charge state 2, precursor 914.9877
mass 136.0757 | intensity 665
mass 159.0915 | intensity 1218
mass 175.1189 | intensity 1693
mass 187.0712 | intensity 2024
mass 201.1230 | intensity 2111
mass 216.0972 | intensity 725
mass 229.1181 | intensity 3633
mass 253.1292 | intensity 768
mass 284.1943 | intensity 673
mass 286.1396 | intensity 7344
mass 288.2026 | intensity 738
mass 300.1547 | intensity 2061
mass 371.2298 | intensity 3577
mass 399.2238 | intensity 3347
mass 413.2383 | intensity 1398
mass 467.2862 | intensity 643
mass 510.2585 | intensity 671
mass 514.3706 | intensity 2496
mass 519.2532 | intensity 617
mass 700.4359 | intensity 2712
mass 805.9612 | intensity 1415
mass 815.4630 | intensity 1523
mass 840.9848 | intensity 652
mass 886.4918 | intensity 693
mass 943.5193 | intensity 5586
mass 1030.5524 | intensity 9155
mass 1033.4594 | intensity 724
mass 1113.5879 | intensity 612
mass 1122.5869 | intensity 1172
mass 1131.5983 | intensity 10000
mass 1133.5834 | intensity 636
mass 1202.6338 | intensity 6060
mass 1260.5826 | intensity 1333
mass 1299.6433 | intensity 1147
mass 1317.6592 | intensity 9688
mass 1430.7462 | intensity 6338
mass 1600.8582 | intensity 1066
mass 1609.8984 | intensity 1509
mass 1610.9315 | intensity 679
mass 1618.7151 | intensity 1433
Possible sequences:
1. VEGLLDATSGADADLLLR (0.99)
PTMs: none | Bonds covered: 14 of 17
Fragment ions: y1 175.1189 | int EG 187.0712 | a2 201.1230 | int SGA 216.0972 | b2 229.1181 | int GLL 284.1943 | b3 286.1396 | y2 288.2026 | int EGL 300.1547 | a4 371.2298 | b4 399.2238 | int EGLL 413.2383 | y4 514.3706 | y6 700.4359 | y7 815.4630 | y8 886.4918 | y9 943.5193 | y10 1030.5524 | y11-H2O 1113.5879 | y11 1131.5983 | y12 1202.6338 | y13-H2O 1299.6433 | y13 1317.6592 | y14 1430.7462 | y16 1600.8582

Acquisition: Origin (species): Homo sapiens. The sample: run type: fraction series; strain: Hep3B; material: cells; health: hepatocellular carcinoma; method: Q Exactive, data-dependent LC-MS/MS; fraction: fraction 5. The fragmentation method was HCD.